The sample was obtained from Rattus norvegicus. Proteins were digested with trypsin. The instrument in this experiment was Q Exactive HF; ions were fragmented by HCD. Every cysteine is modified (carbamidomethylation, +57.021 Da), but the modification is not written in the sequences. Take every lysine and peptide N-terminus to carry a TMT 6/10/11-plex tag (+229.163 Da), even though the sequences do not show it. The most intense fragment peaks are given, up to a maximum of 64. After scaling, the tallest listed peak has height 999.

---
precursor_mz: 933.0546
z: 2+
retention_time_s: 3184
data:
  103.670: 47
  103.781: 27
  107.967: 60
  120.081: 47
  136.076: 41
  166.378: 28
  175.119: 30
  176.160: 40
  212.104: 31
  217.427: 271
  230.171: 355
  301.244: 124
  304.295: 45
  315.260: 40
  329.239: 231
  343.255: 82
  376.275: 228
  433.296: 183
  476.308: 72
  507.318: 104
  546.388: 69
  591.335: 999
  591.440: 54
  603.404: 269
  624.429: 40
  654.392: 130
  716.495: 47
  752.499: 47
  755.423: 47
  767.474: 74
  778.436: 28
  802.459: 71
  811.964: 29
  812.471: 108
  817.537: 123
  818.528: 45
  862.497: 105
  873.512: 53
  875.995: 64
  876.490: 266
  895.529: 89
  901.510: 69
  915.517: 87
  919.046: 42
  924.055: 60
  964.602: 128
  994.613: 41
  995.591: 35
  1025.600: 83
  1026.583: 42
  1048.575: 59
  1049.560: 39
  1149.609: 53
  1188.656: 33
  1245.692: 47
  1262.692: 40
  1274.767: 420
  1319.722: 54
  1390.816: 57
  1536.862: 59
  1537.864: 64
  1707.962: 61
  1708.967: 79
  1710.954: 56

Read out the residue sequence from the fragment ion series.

The precursor sits at m/z 933.0546 with charge 2+, so the neutral mass is 1864.095 Da.

Starting from water plus a proton (19.018), the y series reads from the C-terminus:
y1 376.275: +357.257 = K(+229.16)
y2 433.296: +57.021 = G
y3 546.388: +113.092 = L/I
y4 603.404: +57.016 = G
y5 716.495: +113.091 = L/I
y6 817.537: +101.042 = T
y7 964.602: +147.065 = F
y? 1274.767: +310.165 = a gap (residues unknown)
y? 1536.862: +262.095 = a gap, perhaps D + F, or M + M
Subtract the last y ion from the whole peptide (MH+): 328.24 = V with the terminal +229.16

Reading from the N-terminal end, the b series starts at a proton (1.007):
b1 329.239: +328.232 = V with the terminal +229.16
b2 476.308: +147.069 = F
b3 591.335: +115.027 = D
b? 901.510: +310.175 = a gap (residues unknown)
b? 1048.575: +147.065 = F
b? 1149.609: +101.034 = T
b? 1262.692: +113.083 = L/I
b? 1319.722: +57.030 = G
Whole peptide (MH+, less water) minus the last b ion: 527.37 = a gap (residues unknown)

These steps get as far as VFD(310.175 Da)FTLGLGK, leaving the gaps open. Mass does not tell L from I, so L stands for either.

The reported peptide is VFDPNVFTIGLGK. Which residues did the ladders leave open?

- PNV: calculated 310.164, observed 310.175
Peptide mass: 1864.086 Da (calculated).

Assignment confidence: 0.99
Peak identities:
  376.275 y1
  433.296 y2
  546.388 y3
  603.404 y4
  716.495 y5
  817.537 y6
  964.602 y7
  1274.767 y10
  1536.862 y12
  329.239 b1
  476.308 b2
  591.335 b3
  901.510 b6
  1048.575 b7
  1149.609 b8
  1262.692 b9
  1319.722 b10
  1245.692 b9-NH3
  301.244 a1
  924.055 prec-H2O²⁺
  212.104 int. PN
  120.081 imm. F
  230.171 intact tag
  1537.864 y12+i